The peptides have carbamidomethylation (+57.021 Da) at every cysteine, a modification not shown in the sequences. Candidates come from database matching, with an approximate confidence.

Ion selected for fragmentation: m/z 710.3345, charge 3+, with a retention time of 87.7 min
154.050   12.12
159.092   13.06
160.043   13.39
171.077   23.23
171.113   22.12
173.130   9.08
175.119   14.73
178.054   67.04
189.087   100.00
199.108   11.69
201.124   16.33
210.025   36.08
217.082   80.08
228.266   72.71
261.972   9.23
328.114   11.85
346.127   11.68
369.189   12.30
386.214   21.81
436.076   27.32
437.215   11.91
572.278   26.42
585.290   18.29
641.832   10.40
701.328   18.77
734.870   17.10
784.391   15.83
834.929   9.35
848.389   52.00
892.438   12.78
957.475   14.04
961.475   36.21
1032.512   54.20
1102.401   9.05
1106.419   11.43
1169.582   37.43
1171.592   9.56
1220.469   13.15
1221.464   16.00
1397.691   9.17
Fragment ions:
ion	m/z
int. VA	171.113
int. TV-CO	173.130
y1	175.119
a2	189.087
int. TV	201.124
b2	217.082
b3-H2O	328.114
b3	346.127
y3-NH3	369.189
y3	386.214
int. ADIH	437.215
y5	572.278
y10²⁺	585.290
y11²⁺	641.832
y6	701.328
y13²⁺	734.870
y14²⁺	784.391
y15²⁺	834.929
y7	848.389
y16²⁺	892.438
y8	961.475
y9	1032.512
y10	1169.582
y12	1397.691
Rank 1: SEEDTVADIHAIFEGEPNR 0.99
Formula: C90H137N25O35
Monoisotopic mass: 2127.9709 Da
Precursor mass error: +5.1 ppm
Matched intensity: 64%
Bond coverage: 15 of 18
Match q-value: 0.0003

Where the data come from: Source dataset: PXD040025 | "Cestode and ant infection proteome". The biological source of the sample is Temnothorax nylanderi. Proteins were proteolysed with trypsin. Fragmentation was carried out by HCD, with Q Exactive HF as the instrument.